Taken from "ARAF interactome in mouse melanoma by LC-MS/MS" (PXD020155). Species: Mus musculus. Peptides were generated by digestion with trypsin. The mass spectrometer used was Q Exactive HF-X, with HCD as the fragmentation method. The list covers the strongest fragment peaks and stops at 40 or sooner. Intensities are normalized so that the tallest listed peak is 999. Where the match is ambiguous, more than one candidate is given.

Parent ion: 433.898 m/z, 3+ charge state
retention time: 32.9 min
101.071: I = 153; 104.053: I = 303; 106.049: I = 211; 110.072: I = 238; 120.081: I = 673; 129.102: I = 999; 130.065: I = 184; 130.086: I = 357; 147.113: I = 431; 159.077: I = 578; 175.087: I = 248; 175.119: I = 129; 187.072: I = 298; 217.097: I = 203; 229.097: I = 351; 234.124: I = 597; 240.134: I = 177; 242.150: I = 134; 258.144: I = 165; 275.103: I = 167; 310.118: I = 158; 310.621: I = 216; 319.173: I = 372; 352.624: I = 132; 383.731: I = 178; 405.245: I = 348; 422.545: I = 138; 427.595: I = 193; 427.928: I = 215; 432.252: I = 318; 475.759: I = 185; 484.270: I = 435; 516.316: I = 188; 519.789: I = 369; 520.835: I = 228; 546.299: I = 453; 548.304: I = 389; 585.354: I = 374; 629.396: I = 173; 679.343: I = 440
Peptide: NFASNHIQLQK [99%]
Formula: C57H90N18O17 | Monoisotopic mass: 1298.6731 Da | Intensity explained: 43% | Protein: Cytoplasmic polyadenylation element-binding protein 4 (Cpeb4, Q7TN98) | Location: 337-347 | Species: Mus musculus | Order not fixed by the main ion series: N1-F2, S4-N5, Q8-Q10
Ion assignments:
101.071: I = 153 <immonium Q>; 104.053: I = 303 <none>; 106.049: I = 211 <none>; 110.072: I = 238 <immonium H>; 120.081: I = 673 <immonium F>; 129.102: I = 999 <y_1-H2O>; 130.065: I = 184 <none>; 130.086: I = 357 <y_1-NH3>; 147.113: I = 431 <y_1>; 159.077: I = 578 <none>; 175.087: I = 248 <none>; 175.119: I = 129 <none>; 187.072: I = 298 <none>; 217.097: I = 203 <none>; 229.097: I = 351 <none>; 234.124: I = 597 <a_2>; 240.134: I = 177 <none>; 242.150: I = 134 <none>; 258.144: I = 165 <y_2-NH3>; 275.103: I = 167 <none>; 310.118: I = 158 <none>; 310.621: I = 216 <none>; 319.173: I = 372 <none>; 352.624: I = 132 <none>; 383.731: I = 178 <y_6++>; 405.245: I = 348 <none>; 422.545: I = 138 <none>; 427.595: I = 193 <none>; 427.928: I = 215 <none>; 432.252: I = 318 <none>; 475.759: I = 185 <y_8-NH3++>; 484.270: I = 435 <y_8++>; 516.316: I = 188 <y_4>; 519.789: I = 369 <y_9++>; 520.835: I = 228 <none>; 546.299: I = 453 <none>; 548.304: I = 389 <none>; 585.354: I = 374 <none>; 629.396: I = 173 <y_5>; 679.343: I = 440 <none>